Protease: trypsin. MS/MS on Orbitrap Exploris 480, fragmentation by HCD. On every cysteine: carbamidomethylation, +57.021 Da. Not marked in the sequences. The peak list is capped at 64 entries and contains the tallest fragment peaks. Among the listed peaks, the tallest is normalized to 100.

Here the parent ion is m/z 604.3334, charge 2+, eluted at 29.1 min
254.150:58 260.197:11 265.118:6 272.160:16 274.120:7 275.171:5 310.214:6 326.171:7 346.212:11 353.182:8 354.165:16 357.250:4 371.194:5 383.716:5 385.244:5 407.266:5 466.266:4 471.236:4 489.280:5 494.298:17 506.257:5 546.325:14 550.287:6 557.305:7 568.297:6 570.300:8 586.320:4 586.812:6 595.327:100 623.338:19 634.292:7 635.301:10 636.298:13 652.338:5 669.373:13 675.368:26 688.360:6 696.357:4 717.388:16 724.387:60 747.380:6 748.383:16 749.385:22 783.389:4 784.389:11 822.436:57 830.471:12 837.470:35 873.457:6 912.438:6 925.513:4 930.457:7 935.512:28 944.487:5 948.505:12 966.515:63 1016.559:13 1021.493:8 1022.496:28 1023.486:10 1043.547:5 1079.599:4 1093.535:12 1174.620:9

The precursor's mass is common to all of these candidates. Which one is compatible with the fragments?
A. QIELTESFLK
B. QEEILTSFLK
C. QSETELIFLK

It's A: QIELTESFLK. Matches among the b and y ions: 9 for A, 4 for B and 3 for C.

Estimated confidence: firm, 99%
Explained peaks: 260.20 y2 +LK | 407.27 y3 +F | 494.30 y4 +S | 623.34 y5 +E | 724.39 y6 +T | 837.47 y7 +L | 966.52 y8 +E | 1079.60 y9 +I | 371.19 b3 +QIE | 948.51 y8-H2O | 353.18 b3-H2O | 354.17 b3-NH3 | 466.27 b4-H2O | 568.30 b5-NH3 | 696.36 b6-H2O | 783.39 b7-H2O | 930.46 b8-H2O | 1043.55 b9-H2O | 595.33 precursor-H2O++
Probably co-isolated: GTLLFESIAQK, 2+, precursor 603.84. Ions: 272.16 b3 | 275.17 y2 | 346.21 y3 | 385.24 b4 | 546.33 y5 | 675.37 y6 | 748.38 b7 | 822.44 y7